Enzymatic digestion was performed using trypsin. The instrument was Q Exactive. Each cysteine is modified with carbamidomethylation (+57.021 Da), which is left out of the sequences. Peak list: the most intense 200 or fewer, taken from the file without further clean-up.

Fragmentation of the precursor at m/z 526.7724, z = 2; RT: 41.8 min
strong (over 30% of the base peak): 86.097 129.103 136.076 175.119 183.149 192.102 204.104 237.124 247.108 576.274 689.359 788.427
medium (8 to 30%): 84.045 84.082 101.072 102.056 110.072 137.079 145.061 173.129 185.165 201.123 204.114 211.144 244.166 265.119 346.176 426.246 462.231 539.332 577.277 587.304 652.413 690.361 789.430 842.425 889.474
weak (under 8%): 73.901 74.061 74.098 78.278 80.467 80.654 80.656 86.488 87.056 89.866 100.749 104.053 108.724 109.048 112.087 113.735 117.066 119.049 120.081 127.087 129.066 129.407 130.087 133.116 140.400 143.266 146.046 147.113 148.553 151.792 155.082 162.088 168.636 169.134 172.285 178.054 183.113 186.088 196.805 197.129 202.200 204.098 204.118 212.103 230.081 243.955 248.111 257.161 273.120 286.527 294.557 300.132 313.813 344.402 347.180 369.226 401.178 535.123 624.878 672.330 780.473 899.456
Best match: YTVLNTADR [99%]
Molecular formula: C45H73N13O16; Monoisotopic mass: 1051.5298 Da; Share of listed intensity explained: 53%; Observed mass: 1051.530 Da; Order taken from the database: T6-D8
Peak labels: 136.08 = immonium Y, 86.10 = immonium L/I, 247.11 = b2-H2O, 237.12 = a2, 689.36 = y6, 175.12 = y1, 576.27 = y5, 788.43 = y7, 173.13 = int TV-CO, 265.12 = b2, 346.18 = b3-H2O, 690.36 = y6 iso1, 201.12 = int TV, 789.43 = y7 iso1, 462.23 = y4, 889.47 = y8, 577.28 = y5 iso1, 137.08 = immonium Y iso1, 183.11 = int TV-H2O, 273.12 = y2-NH3, 87.06 = immonium N, 74.06 = immonium T, 112.09 = immonium R-NH3, 347.18 = b3-H2O iso1, 248.11 = b2-H2O iso1, 672.33 = y6-NH3